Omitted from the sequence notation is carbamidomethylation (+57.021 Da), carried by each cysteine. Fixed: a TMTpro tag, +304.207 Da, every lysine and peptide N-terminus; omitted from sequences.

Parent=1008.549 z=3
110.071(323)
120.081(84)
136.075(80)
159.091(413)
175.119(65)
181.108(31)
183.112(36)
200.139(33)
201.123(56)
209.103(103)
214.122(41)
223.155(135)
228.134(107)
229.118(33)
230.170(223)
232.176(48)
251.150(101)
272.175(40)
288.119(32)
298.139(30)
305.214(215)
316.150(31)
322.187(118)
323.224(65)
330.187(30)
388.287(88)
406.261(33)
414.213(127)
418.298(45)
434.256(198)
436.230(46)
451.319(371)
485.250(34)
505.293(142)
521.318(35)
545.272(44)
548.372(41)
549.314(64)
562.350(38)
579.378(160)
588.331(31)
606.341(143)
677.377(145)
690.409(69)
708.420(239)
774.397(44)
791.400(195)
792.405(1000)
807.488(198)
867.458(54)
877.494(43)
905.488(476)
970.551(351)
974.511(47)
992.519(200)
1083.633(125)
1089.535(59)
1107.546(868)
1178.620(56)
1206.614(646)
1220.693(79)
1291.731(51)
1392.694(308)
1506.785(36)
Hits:
1) EATADISDVWLNLAHIYVEQK - 99%
PTMs: only the fixed ones | Chemical formula: C125[13C]14H217N29[15N]4O41 | Protein's organism: Mus musculus | Precursor neutral mass: 3022.625 Da | Residues the ladder does not order: L11-L13
Peak assignments:
imm. H 110.071
imm. Y 136.075
imm. W 159.091
internal AH-28 181.108
internal IS-18 183.112
internal LN-28 200.139
internal IS 201.123
internal AH 209.103
internal HI-28 223.155
internal LN 228.134
internal DI 229.118
internal HI 251.150
internal TAD 288.119
internal DIS-18 298.139
intact tag 305.214
internal DIS 316.150
internal LAH 322.187
a1 406.261
internal WLN 414.213
b1 434.256
internal NLAH 436.230
y1 451.319
internal AHIY 485.250
b2 505.293
y2-17 562.350
y2 579.378
b3-18 588.331
b3 606.341
b4 677.377
y3-18 690.409
y3 708.420
b5-18 774.397
b5 792.405
y4 807.488
a6 877.494
b6 905.488
y5 970.551
b7-18 974.511
b7 992.519
y6 1083.633
b8-18 1089.535
b8 1107.546
a9 1178.620
b9 1206.614
y7 1220.693
y8 1291.731
b10 1392.694

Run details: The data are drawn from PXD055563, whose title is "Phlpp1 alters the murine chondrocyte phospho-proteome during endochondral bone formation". Source organism: Mus musculus. Sample details: material: chondrocytes; extract: total protein (unenriched); fraction: 09. Cleaved with trypsin. Tandem mass spectra were obtained on Orbitrap Fusion Lumos.